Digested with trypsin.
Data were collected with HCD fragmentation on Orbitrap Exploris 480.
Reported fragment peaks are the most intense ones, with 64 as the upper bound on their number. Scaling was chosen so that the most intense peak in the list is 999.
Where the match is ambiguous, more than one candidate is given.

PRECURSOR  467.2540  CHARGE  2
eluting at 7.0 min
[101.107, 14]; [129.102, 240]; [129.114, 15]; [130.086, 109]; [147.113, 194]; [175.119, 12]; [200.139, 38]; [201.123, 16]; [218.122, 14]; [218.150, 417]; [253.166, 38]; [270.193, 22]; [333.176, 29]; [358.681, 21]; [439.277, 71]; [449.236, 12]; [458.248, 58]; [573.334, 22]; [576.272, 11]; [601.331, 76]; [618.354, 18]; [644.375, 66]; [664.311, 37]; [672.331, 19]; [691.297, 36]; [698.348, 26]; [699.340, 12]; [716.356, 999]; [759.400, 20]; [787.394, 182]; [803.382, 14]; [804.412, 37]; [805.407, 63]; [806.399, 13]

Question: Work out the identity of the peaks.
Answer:
| m/z | ion |
|---|---|
| 147.113 | y1 +K |
| 218.150 | y2 +A |
| 333.176 | y3 +D |
| 664.311 | y6 +TTE |
| 270.193 | b2 +LR |
| 601.331 | b5 +TTE |
| 716.356 | b6 +D |
| 358.681 | b6++ |
| 787.394 | b7 +A |
| 129.102 | y1-H2O |
| 130.086 | y1-NH3 |
| 200.139 | y2-H2O |
| 201.123 | y2-NH3 |
| 803.382 | y7-NH3 |
| 253.166 | b2-NH3 |
| 698.348 | b6-H2O |
| 573.334 | a5 |
| 759.400 | a7 |
| 458.248 | parent-H2O++ |
| 101.107 | imm(K) |
| 129.114 | imm(R) |

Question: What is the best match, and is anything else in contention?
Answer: {"LRTTEDAK": "very high, 99%"}

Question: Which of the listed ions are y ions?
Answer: y1, y2, y3 and y6.

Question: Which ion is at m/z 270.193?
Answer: Identity of m/z 270.193: b2 - the first 2 residues (LR), charge 1+.